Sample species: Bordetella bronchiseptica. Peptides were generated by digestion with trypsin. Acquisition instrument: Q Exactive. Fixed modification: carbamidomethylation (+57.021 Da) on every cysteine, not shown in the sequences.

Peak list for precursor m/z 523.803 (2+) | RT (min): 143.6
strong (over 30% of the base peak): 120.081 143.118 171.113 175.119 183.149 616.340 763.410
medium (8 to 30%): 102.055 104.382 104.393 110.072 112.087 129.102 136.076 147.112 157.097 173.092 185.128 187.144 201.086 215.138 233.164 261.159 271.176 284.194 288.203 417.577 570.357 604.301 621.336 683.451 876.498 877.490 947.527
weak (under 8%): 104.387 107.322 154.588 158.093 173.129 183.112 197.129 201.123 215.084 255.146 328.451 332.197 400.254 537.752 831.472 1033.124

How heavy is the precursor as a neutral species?
1045.591 Da [(m/z − 1.00728) × 2].

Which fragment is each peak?
  175.12 y1 +R
  288.20 y2 +L
  616.34 y5 +AQE
  763.41 y6 +F
  876.50 y7 +L
  947.53 y8 +A
  171.11 b2 +VA
  284.19 b3 +L
  158.09 y1-NH3
  271.18 y2-NH3
  143.12 a2
  185.13 int. AL
  233.16 int. LF-CO
  261.16 int. LF
  332.20 int. ALF
  102.06 imm E
  112.09 imm R-NH3
  120.08 imm F

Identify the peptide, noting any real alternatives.
VALFAQELR, secure

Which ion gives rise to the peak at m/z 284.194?
Peak at m/z 284.194, assigned b3: the first 3 residues (VAL), charge 1+.